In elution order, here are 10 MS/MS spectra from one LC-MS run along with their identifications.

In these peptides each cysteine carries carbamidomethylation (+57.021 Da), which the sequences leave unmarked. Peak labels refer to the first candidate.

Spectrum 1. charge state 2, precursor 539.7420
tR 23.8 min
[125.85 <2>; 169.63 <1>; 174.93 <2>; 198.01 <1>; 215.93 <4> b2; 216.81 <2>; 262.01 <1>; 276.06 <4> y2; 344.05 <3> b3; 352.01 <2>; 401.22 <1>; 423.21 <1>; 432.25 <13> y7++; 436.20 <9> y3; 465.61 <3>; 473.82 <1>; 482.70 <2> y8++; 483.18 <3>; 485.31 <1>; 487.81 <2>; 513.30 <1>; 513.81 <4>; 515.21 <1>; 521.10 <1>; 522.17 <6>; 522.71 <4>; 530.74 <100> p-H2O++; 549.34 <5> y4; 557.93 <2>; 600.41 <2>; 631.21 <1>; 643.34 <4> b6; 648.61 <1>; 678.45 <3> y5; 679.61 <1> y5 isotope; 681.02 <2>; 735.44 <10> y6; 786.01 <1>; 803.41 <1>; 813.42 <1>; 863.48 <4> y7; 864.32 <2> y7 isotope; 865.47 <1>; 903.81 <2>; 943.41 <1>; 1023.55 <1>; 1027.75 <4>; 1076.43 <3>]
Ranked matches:
- NTQGELCTR, 0.99
From protein: AMP binding domains-containing protein (dnm_037090, A0A975GNE0)

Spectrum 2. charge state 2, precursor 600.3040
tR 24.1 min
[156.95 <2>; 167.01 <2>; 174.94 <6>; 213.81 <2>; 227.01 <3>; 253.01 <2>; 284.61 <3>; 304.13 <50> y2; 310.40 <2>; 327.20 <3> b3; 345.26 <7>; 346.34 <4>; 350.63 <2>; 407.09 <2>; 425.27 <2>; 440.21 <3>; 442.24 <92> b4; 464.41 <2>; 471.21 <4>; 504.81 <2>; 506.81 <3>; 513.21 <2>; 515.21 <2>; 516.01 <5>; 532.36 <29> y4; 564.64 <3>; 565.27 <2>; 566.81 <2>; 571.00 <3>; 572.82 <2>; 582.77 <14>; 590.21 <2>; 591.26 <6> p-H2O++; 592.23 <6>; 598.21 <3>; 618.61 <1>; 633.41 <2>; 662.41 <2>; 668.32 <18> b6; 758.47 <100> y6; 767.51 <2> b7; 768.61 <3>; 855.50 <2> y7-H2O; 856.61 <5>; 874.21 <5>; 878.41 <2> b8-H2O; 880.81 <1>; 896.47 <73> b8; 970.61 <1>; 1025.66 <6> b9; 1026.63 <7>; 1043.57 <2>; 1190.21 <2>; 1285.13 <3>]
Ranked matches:
- AVRDPEVEER, 0.99
From protein: AprA (aprA, A6YCU3)

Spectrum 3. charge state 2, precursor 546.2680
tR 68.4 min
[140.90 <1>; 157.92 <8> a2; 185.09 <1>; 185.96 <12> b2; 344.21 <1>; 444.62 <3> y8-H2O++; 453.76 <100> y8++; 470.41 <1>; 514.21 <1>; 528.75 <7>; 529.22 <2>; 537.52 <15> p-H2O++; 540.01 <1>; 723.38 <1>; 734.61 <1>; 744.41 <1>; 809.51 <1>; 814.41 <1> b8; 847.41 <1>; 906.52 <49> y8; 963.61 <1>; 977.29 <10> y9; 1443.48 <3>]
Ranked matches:
- NAPSPFEAMK, 0.90
From protein: Uncharacterized protein (dnm_047790, A0A975BND6)

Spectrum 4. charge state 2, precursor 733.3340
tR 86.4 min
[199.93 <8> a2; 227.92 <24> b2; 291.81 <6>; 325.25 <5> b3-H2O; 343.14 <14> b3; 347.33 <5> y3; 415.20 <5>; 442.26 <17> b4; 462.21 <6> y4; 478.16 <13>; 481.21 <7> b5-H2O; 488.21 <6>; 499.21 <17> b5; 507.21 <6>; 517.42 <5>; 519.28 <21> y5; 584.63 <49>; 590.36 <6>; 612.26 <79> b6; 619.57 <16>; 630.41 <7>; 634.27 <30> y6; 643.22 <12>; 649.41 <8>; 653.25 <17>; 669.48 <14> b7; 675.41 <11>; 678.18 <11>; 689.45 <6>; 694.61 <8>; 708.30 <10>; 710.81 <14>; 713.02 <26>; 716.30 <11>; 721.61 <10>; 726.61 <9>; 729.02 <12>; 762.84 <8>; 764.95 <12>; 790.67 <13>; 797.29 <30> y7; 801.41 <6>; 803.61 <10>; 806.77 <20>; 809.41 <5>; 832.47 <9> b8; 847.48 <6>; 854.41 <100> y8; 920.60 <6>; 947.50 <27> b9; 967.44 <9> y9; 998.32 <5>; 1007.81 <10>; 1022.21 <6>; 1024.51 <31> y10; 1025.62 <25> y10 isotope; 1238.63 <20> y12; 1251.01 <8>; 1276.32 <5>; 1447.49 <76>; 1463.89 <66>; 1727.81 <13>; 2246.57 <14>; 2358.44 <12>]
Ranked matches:
- NLDVGIGYDGDGDR, 0.99
From protein: Phosphomannomutase/phosphoglucomutase (algC, A0A975BN21)

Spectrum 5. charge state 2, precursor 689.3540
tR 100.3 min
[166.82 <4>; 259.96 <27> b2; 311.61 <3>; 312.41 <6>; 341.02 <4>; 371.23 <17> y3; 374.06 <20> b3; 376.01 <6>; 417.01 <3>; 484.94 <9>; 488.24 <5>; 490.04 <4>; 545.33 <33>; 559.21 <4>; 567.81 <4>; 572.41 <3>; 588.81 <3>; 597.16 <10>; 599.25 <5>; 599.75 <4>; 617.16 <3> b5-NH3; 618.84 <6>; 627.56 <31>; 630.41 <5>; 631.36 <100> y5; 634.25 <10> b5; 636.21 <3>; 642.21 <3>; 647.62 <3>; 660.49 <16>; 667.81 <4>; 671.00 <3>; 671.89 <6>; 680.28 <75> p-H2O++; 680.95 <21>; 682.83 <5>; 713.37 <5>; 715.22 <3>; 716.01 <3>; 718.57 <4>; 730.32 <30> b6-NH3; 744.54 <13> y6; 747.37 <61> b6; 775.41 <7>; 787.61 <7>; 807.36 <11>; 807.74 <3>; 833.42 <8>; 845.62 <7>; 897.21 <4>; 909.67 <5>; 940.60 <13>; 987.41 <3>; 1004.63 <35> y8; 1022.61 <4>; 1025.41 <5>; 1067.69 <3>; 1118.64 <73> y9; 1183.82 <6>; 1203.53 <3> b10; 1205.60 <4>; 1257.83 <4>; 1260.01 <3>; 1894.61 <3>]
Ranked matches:
- MQNPYLPYPVR, 0.99
From protein: Dihydroorotate dehydrogenase B (NAD(+)), electron transfer subunit (pyrK1, A0A975GSU8)

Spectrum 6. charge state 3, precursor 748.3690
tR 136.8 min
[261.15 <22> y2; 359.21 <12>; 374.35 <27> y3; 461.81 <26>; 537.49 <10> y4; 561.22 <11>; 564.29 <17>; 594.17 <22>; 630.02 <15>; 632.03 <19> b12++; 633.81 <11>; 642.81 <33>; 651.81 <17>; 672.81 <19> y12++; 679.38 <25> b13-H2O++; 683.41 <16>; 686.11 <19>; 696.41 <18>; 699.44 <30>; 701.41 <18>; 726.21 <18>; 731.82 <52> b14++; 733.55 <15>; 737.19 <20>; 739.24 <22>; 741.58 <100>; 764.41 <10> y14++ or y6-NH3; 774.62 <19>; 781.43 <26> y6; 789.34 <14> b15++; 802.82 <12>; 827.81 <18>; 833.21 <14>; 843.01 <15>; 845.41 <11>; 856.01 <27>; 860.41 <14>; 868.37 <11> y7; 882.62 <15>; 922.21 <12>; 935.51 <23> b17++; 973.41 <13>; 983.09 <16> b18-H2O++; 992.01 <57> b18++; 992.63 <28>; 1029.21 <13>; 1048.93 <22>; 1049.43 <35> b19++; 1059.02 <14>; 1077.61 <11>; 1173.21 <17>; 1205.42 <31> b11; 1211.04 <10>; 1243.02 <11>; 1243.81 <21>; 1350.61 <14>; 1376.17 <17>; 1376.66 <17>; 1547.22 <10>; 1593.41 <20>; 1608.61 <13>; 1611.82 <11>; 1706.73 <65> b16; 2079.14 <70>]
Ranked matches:
- KTDELELAASFGLSDEYLNK, 0.99
From protein: GAF domain-containing protein (dnm_049550, A0A975BPD6)

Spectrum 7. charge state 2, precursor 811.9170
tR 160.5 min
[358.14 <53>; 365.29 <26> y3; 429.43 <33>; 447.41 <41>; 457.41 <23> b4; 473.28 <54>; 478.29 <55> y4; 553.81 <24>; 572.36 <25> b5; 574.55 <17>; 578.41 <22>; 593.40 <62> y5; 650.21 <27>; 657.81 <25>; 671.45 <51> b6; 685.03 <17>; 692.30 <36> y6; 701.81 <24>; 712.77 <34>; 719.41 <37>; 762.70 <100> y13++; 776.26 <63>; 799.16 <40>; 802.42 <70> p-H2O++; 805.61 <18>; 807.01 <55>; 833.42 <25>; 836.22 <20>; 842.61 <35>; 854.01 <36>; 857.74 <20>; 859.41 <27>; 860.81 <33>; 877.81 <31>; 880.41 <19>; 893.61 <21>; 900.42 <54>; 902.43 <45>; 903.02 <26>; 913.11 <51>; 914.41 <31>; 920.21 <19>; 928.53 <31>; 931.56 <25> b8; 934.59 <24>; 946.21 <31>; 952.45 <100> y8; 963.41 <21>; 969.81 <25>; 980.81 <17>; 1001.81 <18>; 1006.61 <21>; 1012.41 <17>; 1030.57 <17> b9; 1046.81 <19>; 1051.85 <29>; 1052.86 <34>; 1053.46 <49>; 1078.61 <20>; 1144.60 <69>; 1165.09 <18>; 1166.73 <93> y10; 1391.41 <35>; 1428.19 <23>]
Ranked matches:
- VPFLDVEMVDISMK, 0.99
From protein: asparagine synthase (glutamine-hydrolyzing) (asnB1, A0A975BGW6)

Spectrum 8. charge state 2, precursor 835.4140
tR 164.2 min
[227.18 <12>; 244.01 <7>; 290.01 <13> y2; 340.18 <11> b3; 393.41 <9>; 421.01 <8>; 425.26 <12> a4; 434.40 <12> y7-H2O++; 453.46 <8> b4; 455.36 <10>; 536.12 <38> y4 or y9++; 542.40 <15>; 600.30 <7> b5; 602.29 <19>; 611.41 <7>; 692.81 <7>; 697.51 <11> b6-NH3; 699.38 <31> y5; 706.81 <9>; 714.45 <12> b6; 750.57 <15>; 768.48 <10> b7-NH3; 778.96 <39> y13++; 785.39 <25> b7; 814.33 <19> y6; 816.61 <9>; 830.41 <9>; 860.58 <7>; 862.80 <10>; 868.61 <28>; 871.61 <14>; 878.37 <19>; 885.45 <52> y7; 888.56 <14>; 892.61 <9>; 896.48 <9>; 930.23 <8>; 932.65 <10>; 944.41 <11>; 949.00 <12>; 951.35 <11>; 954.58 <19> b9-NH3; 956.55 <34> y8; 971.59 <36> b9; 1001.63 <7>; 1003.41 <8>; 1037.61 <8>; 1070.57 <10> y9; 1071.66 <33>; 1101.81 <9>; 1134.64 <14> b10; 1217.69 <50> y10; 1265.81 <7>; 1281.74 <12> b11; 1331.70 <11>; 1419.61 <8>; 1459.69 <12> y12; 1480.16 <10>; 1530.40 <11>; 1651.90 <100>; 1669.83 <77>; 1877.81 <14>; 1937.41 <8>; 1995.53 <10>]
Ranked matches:
- LPEIFNAADYFVDR, 0.99
From protein: Benzoate-CoA ligase (bclA, A0A975BKL5)

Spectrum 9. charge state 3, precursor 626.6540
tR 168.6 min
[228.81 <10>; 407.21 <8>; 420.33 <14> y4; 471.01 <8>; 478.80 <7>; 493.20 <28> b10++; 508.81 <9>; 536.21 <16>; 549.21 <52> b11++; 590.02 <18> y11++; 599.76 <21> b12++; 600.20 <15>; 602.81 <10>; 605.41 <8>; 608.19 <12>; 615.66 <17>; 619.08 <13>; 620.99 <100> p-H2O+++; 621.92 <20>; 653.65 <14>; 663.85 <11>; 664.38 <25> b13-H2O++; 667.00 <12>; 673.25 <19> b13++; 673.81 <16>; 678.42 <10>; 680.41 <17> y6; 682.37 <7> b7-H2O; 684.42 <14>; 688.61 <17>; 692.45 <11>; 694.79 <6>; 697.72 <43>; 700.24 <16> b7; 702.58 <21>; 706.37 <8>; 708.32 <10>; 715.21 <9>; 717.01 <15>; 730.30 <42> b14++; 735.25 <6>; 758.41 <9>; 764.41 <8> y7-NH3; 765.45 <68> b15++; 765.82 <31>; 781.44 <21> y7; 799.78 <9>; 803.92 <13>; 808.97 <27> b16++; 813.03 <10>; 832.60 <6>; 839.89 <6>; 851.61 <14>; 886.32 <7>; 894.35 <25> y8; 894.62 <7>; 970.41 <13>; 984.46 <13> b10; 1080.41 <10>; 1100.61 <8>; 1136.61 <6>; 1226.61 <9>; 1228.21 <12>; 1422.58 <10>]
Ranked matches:
- VGEAEDVANVITFLASDK, 0.90
From protein: Beta-ketoacyl-ACP reductase (dnm_055550, A0A975BQT5)

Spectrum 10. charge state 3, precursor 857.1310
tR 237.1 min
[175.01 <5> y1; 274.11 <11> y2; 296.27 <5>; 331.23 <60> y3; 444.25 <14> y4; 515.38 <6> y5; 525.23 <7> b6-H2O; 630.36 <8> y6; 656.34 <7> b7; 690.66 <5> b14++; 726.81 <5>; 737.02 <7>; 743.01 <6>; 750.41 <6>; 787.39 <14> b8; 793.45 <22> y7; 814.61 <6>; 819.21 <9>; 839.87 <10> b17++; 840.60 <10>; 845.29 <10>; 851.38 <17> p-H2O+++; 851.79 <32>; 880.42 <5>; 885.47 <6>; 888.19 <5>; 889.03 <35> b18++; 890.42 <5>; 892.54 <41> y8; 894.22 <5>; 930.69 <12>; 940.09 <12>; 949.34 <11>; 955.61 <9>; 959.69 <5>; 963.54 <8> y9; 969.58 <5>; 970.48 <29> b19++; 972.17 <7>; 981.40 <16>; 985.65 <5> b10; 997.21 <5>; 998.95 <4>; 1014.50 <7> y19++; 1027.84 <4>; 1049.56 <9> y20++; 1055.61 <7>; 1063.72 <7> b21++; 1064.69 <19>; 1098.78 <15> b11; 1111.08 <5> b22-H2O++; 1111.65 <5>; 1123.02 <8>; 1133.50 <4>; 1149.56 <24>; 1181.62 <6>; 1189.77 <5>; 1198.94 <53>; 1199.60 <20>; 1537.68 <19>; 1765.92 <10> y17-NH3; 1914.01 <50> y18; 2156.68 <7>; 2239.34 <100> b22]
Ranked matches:
- EVGEGAIMPTIPAILNAVYDAIGVR, 0.99
From protein: 4-hydroxybenzoyl-CoA reductase, alpha subunit (hcrA, A0A975BW57)

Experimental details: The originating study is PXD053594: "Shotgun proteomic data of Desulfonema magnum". Sample source (organism): Desulfonema magnum str. Montpellier. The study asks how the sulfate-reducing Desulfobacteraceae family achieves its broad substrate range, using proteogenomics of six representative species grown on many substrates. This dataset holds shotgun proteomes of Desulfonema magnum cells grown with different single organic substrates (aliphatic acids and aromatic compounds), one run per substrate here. Experimental condition: material: cells; medium: benzoate; extract: whole-cell lysate, in-solution tryptic digest (shotgun). The proteins underwent trypsin digestion. Instrument for these spectra: Bruker Daltonics amaZon series. Fragments were measured at unit resolution, so match them within 0.5 m/z.